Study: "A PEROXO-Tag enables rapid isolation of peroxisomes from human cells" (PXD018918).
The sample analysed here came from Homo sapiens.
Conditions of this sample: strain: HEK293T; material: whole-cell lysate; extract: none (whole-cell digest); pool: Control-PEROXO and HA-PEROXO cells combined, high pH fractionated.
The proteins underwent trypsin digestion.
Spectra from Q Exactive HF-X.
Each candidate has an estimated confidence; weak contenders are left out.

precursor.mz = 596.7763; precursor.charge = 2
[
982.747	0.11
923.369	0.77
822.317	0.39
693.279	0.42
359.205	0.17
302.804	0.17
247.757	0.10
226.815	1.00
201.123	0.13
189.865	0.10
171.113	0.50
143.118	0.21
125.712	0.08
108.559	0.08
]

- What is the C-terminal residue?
  Arginine (R).

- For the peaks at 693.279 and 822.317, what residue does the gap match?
  The distance between the peaks is 129.038, which fits the residue mass of glutamate (E), 129.043.

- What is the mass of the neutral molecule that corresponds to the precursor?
  1191.538 Da, the result of (m/z minus 1.00728) times 2.

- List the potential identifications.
  VAVTEGC[Methylthio]QPSR, 99%

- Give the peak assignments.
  {"359.205": "y3", "693.279": "y6", "822.317": "y7", "923.369": "y8", "171.113": "b2", "143.118": "a2", "201.123": "int(VT)"}

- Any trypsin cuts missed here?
  No, none.

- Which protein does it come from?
  Filamin-B (FLNB, O75369), residues 1320 to 1330.